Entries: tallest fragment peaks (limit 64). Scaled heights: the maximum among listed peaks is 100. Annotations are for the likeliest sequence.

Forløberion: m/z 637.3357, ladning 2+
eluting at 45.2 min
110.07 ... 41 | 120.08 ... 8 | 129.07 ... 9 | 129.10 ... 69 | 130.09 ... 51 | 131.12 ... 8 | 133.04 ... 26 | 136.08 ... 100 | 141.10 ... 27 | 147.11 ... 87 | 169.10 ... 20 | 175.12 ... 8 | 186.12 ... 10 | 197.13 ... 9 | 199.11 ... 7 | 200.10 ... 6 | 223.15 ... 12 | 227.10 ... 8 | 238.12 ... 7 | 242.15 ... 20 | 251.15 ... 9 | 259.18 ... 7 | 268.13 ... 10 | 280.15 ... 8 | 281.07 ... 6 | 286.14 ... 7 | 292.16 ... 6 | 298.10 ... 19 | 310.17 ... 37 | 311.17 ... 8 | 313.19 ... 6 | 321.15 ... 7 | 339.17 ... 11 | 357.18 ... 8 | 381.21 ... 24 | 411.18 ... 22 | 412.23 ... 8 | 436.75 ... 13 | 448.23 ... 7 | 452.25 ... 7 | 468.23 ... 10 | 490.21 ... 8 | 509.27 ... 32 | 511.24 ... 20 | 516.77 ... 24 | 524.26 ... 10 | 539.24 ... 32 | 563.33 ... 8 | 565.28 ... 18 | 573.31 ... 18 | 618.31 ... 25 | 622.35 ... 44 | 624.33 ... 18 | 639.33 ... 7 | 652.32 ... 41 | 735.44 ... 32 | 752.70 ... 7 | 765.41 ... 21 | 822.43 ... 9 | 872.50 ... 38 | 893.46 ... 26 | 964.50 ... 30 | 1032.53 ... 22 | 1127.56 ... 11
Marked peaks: 147.11 = y1 +K | 310.17 = y2 +Y | 452.25 = y4 +AA | 509.27 = y5 +G | 622.35 = y6 +L | 735.44 = y7 +I | 872.50 = y8 +H | 436.75 = y8++ | 1032.53 = y9 +C(+57.02) | 516.77 = y9++ | 573.31 = y10++ +L | 129.07 = b2 +GA | 242.15 = b3 +L | 539.24 = b5 +C(+57.02)H | 652.32 = b6 +I | 765.41 = b7 +L | 822.43 = b8 +G | 893.46 = b9 +A | 964.50 = b10 +A | 1127.56 = b11 +Y | 129.10 = y1-H2O | 130.09 = y1-NH3 | 292.16 = y2-H2O | 511.24 = a5 | 624.33 = a6 | 200.10 = int. GAA | 223.15 = int. HI-CO | 251.15 = int. HI | 298.10 = int. C(+57.02)H | 313.19 = int. LGAA | 411.18 = int. LC(+57.02)H | 524.26 = int. LC(+57.02)HI | 110.07 = imm. H | 133.04 = imm. C(cam) | 136.08 = imm. Y
Suggested sequence: GALC(+57.02)HILGAAYK
Confidence: 0.99
PTMs: carbamidomethylation on C4
Formula: C57H92N16O15S
Mass error: -6.3 ppm
Share of listed intensity explained: 76%
Bonds covered: 10 of 11
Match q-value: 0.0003
From protein: SWI/SNF complex subunit SMARCC1 (SMARCC1, Q92922)
Position in protein: 116-127
Observed mass: 1272.657 Da
Cleavage: one end was not made by the enzyme
Order not fixed by the main ion series: G1-A2

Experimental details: The sample was prepared from Homo sapiens. Sample details: strain: Expi293F; material: purified recombinant PBAF complex bound to acetylated nucleosome; treatment: DSS cross-linking with ADP-BeF3. Enzyme used for proteolysis: trypsin. The fragmentation method was HCD, and the measurements were made on Q Exactive.